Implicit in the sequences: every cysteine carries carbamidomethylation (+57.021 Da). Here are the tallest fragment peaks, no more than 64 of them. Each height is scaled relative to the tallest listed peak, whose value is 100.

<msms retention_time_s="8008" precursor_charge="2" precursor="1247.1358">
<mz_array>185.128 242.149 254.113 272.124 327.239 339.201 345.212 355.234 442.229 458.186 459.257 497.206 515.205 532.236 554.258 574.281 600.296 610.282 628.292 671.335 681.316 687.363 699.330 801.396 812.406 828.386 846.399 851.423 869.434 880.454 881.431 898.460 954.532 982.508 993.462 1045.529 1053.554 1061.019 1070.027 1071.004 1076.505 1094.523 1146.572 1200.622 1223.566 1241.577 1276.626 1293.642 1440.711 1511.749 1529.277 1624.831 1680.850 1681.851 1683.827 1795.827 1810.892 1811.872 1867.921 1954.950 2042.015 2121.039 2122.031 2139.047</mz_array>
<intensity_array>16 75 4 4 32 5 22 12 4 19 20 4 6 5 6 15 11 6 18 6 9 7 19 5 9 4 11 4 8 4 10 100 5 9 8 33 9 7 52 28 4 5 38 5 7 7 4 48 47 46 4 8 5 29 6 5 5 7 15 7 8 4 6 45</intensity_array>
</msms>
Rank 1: ALGLPSSGEGLAFFTFPNIDNPTK, probability 99%
Modifications: none
Calculated monoisotopic mass: 2492.2587 Da
Matched intensity: 80%
Backbone bonds with an ion: 18 of 23
Peak assignments:
b2 185.128
b3 242.149
int. PSS-H2O 254.113
int. PSS 272.124
a4 327.239
y3 345.212
b4 355.234
y4-NH3 442.229
int. PSSGE 458.186
y4 459.257
int. PSSGEG 515.205
int. PNIDN 554.258
y5 574.281
y6 687.363
b9 812.406
b10-H2O 851.423
b10 869.434
y8-H2O 880.454
y8-NH3 881.431
y8 898.460
b11 982.508
y9 1045.529
b12 1053.554
y20-H2O++ 1061.019
y20++ 1070.027
y10 1146.572
b13 1200.622
y11-NH3 1276.626
y11 1293.642
y12 1440.711
y13 1511.749
y14 1624.831
y15 1681.851
y16 1810.892
y17 1867.921
y18 1954.950
y20-H2O 2121.039
y20-H2O isotope 2122.031
y20 2139.047

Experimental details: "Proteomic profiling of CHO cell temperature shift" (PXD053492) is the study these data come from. Sample species: Cricetulus griseus. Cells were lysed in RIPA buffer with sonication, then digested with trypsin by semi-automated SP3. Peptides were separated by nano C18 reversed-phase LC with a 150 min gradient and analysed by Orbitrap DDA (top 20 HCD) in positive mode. The sample: strain: CHO-K1 (monoclonal antibody producing); material: cells; medium: SFM-II; treatment: temperature shift to 31 °C. Cleavage enzyme: trypsin. The mass spectrometer used was Orbitrap Eclipse, with HCD as the fragmentation method.